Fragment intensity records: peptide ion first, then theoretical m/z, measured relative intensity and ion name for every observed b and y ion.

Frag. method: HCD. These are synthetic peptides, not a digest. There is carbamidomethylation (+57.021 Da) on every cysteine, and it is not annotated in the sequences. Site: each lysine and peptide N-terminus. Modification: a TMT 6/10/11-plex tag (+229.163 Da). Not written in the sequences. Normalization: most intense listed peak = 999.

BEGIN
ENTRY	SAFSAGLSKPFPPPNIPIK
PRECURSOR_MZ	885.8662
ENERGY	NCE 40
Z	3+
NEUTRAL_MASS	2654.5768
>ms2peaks
293.710 : 20 "y3++" / 317.202 : 110 "b1" / 376.276 : 400 "y1" / 388.239 : 140 "b2" / 455.800 : 10 "y6++" / 489.360 : 50 "y2" / 504.326 : 190 "y7++" / 535.308 : 130 "b3" / 552.853 : 50 "y8++" / 586.413 : 999 "y3" /
622.340 : 130 "b4" / 654.390 : 460 "b9++" / 693.377 : 100 "b5" / 699.497 : 110 "y4" / 702.916 : 70 "b10++" / 750.398 : 200 "b6" / 776.450 : 340 "b11++" / 813.540 : 50 "y5" / 824.977 : 30 "b12++" / 863.482 : 160 "b7" /
910.592 : 210 "y6" / 950.514 : 130 "b8" / 979.051 : 30 "b15++" / 1007.645 : 270 "y7" / 1104.698 : 220 "y8" / 1251.766 : 10 "y9" / 1307.772 : 80 "b9" / 1348.819 : 20 "y10" / 1404.825 : 20 "b10" / 1551.894 : 40 "b11"
END

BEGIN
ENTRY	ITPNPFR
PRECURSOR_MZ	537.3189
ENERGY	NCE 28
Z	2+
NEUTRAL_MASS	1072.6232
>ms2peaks
175.119 : 999 "y1" / 322.187 : 10 "y2" / 343.254 : 470 "b1" / 419.240 : 80 "y3" / 444.302 : 340 "b2" / 630.336 : 160 "y5" / 655.398 : 529 "b4" / 731.383 : 240 "y6" / 752.450 : 20 "b5" / 899.519 : 210 "b6"
END

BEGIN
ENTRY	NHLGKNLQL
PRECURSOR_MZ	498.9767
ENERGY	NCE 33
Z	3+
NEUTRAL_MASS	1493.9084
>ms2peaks
132.102 : 43 "y1" / 241.140 : 285 "b2++" / 260.160 : 86 "y2" / 297.682 : 171 "b3++" / 326.192 : 100 "b4++" / 344.213 : 228 "b1" / 481.272 : 999 "b2" / 504.821 : 243 "b5++" / 561.843 : 699 "b6++" / 594.356 : 71 "b3" /
618.385 : 571 "b7++" / 651.378 : 29 "b4" / 682.414 : 157 "b8++" / 901.567 : 171 "y6" / 1014.651 : 29 "y7"
END

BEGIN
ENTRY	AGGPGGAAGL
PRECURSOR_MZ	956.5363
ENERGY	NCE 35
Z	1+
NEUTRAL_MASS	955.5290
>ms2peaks
132.102 : 10 "y1" / 189.123 : 40 "y2" / 260.160 : 30 "y3" / 301.207 : 759 "b1" / 331.198 : 10 "y4" / 358.229 : 629 "b2" / 388.219 : 20 "y5" / 415.250 : 999 "b3" / 445.241 : 10 "y6" / 512.303 : 90 "b4" /
542.293 : 250 "y7" / 569.324 : 370 "b5" / 599.315 : 70 "y8" / 626.346 : 789 "b6" / 656.336 : 60 "y9" / 697.383 : 789 "b7" / 768.420 : 370 "b8" / 825.442 : 190 "b9"
END

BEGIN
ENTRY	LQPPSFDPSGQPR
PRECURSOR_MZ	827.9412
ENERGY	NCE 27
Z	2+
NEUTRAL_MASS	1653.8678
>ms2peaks
175.119 : 10 "y1" / 272.172 : 20 "y2" / 343.254 : 170 "b1" / 471.313 : 509 "b2" / 568.366 : 20 "b3" / 592.788 : 70 "y11++" / 641.337 : 999 "y6" / 756.363 : 10 "y7" / 1014.546 : 380 "b7" / 1087.517 : 20 "y10" /
1184.569 : 140 "y11" / 1312.628 : 20 "y12" / 1383.711 : 10 "b11"
END

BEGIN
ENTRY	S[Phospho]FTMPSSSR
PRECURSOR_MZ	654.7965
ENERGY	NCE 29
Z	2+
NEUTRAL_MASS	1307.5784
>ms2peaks
175.119 : 549 "y1" / 262.151 : 120 "y2" / 349.183 : 70 "y3" / 397.169 : 569 "b1" / 533.268 : 999 "y5" / 645.285 : 70 "b3" / 664.308 : 350 "y6" / 765.356 : 230 "y7" / 776.325 : 260 "b4" / 912.424 : 380 "y8"
END

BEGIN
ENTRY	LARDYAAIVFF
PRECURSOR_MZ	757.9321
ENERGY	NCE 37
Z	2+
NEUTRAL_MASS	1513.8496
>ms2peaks
166.086 : 80 "y1" / 313.155 : 220 "y2" / 343.254 : 20 "b1" / 424.745 : 20 "b5++" / 460.264 : 120 "b6++" / 495.782 : 779 "b7++" / 552.324 : 999 "b8++" / 570.393 : 20 "b3" / 601.858 : 529 "b9++" / 675.393 : 90 "b10++" /
685.419 : 50 "b4" / 848.483 : 10 "b5" / 919.520 : 70 "b6" / 990.557 : 500 "b7" / 1103.641 : 430 "b8" / 1172.610 : 20 "y10" / 1202.709 : 180 "b9" / 1349.778 : 10 "b10"
END

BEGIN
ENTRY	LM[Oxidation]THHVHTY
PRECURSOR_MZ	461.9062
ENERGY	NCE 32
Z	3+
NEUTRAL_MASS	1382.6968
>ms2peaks
182.081 : 589 "y1" / 283.129 : 480 "y2" / 328.661 : 70 "y5++" / 343.254 : 160 "b1" / 364.702 : 80 "b4++" / 420.188 : 170 "y3" / 433.231 : 999 "b5++" / 482.765 : 509 "b6++" / 490.290 : 170 "b2" / 551.295 : 390 "b7++" /
591.337 : 200 "b3" / 601.819 : 70 "b8++" / 656.315 : 180 "y5" / 728.396 : 589 "b4" / 793.374 : 30 "y6" / 865.455 : 230 "b5" / 964.524 : 250 "b6"
END

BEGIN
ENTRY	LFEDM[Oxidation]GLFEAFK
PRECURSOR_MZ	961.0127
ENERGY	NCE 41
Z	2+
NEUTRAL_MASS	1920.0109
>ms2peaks
343.254 : 999 "b1" / 376.276 : 729 "y1" / 490.323 : 460 "b2" / 523.344 : 529 "y2" / 594.381 : 549 "y3" / 619.365 : 370 "b3" / 723.424 : 240 "y4" / 734.392 : 979 "b4" / 870.492 : 260 "y5" / 881.428 : 30 "b5" /
938.449 : 50 "b6" / 983.576 : 80 "y6" / 1040.598 : 180 "y7" / 1051.533 : 30 "b7" / 1198.602 : 10 "b8" / 1327.644 : 10 "b9"
END